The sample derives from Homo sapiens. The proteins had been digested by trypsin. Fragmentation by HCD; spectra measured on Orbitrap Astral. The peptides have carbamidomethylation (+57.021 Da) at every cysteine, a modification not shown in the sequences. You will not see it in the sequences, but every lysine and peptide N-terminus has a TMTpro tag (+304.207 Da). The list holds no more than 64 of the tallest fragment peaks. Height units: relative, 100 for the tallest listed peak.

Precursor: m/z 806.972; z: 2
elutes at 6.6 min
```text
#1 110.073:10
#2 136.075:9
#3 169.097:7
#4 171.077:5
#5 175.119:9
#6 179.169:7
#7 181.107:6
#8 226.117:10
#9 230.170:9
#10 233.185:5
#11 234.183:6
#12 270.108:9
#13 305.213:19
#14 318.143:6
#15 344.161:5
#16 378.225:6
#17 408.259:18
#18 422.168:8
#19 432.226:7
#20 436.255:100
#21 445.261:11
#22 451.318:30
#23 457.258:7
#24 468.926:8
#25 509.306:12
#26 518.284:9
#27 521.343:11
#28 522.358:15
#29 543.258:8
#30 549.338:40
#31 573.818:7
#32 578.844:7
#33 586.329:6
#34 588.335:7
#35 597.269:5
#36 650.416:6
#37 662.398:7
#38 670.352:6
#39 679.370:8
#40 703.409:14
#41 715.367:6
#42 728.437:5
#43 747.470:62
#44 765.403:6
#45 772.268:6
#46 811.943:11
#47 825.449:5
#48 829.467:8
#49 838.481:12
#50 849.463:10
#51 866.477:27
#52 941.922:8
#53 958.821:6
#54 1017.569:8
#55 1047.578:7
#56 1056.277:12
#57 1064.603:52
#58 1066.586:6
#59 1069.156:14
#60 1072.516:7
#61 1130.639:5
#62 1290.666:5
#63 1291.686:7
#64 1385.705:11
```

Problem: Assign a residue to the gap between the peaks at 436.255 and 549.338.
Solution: Delta = 113.083; match: leucine or isoleucine (L/I) (residue mass 113.084).

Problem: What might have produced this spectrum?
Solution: MIPGYPQAK
How sure: very high

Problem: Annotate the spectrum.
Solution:
  436.255 b1
  747.470 y4
  1064.603 y7
  549.338 b2
  451.318 y1
  866.477 b5
  305.213 cleaved tag
  408.259 a1
  522.358 y2
  703.409 b4
  838.481 a5
  521.343 a2
  226.117 internal PQ
  136.075 imm. Y
  543.258 internal PGYPQ
  1047.578 y7-NH3
  318.143 internal PGY
  650.416 y3

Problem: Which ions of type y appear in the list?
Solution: y1, y2, y3, y4 and y7.

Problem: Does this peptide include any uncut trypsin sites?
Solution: Zero.

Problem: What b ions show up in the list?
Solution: b1, b2, b4 and b5.